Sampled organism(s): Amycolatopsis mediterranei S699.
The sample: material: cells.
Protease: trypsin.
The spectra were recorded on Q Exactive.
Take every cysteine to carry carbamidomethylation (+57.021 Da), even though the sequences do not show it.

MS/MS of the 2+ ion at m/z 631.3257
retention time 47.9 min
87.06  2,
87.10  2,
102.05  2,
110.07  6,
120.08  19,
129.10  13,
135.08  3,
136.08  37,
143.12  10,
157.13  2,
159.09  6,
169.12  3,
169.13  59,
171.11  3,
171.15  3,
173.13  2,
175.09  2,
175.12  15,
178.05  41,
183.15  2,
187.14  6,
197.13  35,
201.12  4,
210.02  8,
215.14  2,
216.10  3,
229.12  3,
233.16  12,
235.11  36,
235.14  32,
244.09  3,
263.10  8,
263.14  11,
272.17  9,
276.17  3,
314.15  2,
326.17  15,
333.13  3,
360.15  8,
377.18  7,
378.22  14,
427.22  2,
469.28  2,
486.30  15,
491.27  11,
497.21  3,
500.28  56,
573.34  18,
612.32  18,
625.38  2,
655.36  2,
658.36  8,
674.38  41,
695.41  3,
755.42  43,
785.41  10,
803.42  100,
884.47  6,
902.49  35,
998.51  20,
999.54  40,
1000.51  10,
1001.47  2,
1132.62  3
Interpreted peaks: {"y1": 175.12, "y2": 276.17, "y4": 486.30, "y5": 573.34, "y6": 674.38, "y7": 803.42, "y8": 902.49, "y9": 999.54, "y9++": 500.28, "b2": 263.10, "b3": 360.15, "y4-NH3": 469.28, "y8-H2O": 884.47, "y9-H2O++": 491.27, "a2": 235.11, "int PV-CO": 169.13, "int LT-CO": 187.14, "int PV": 197.13, "int VE-CO": 201.12, "int LT": 215.14, "int VE": 229.12, "int PVE": 326.17, "int PVET": 427.22, "imm(E)": 102.05, "imm(F)": 120.08}
Possible peptides:
* DFPVETSPLTR - 99%
Mods: none
Elemental formula: C56H88N14O19
Precursor error: +1.4 ppm
Explained intensity: 60%
Protein: Lysine--tRNA ligase (lysS, A0A9R0UE08)
Protein's organism: Amycolatopsis mediterranei
Measured neutral mass: 1260.637 Da